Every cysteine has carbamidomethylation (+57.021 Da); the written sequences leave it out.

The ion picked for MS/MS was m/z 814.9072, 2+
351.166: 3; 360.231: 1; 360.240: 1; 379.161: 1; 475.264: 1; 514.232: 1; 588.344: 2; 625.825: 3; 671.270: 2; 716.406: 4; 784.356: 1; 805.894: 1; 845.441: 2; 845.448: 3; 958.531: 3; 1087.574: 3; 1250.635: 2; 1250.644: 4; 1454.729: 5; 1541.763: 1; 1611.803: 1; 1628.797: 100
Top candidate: SSGFYELEQLDGKR
Confidence: secure, 99%
Molecular formula: C71H109N19O25
Share of listed intensity explained: 93%
Order not fixed by the main ion series: G3-F4, G12-R14
Assigned peaks: 351.166 a4 | 360.231 y3 | 379.161 b4 | 475.264 y4 | 588.344 y5 | 625.825 y10++ | 671.270 b6 | 716.406 y6 | 784.356 b7 | 805.894 precursor-H2O++ | 845.448 y7 | 958.531 y8 | 1087.574 y9 | 1250.635 y10 | 1454.729 y12 | 1541.763 y13 | 1628.797 precursor

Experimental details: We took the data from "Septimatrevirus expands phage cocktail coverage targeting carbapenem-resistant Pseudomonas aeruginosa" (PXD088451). The peptides result from digestion with trypsin. MS instrument: timsTOF HT.